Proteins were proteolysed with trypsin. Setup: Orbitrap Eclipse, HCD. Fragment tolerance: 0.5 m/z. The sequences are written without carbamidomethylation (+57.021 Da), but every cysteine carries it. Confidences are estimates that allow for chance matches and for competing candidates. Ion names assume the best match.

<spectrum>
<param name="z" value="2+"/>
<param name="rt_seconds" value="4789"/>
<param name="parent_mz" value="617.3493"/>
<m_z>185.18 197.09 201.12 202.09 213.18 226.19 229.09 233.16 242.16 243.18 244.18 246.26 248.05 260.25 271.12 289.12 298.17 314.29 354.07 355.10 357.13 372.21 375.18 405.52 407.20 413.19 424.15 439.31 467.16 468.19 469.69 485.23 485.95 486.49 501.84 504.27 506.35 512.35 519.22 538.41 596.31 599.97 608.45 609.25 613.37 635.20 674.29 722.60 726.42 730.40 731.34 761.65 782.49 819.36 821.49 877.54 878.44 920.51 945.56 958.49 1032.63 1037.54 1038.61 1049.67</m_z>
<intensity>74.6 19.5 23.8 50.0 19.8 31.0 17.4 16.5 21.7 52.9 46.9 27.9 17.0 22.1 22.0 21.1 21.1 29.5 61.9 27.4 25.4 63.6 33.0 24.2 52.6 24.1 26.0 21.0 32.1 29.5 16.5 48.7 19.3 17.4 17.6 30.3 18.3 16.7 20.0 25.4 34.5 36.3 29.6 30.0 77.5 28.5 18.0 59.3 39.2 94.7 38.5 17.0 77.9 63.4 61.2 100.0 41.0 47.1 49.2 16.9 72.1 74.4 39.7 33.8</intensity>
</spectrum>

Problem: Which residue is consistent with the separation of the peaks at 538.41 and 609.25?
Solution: The observed gap, 70.84, agrees with the residue mass of alanine (A), 71.04.

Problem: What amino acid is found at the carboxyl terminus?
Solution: That is lysine (K).

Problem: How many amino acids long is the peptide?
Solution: Number of residues: 11.

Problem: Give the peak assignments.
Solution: 407.20 = y3 +YPK | 538.41 = y4 +M | 609.25 = y5 +A | 722.60 = y6 +L | 821.49 = y7 +V | 920.51 = y8 +V | 1049.67 = y9 +E | 185.18 = b2 +AL | 314.29 = b3 +E | 413.19 = b4 +V | 512.35 = b5 +V | 226.19 = y2-H2O | 608.45 = parent-H2O++

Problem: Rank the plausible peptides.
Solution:
* ALEVVLAMYPK, confident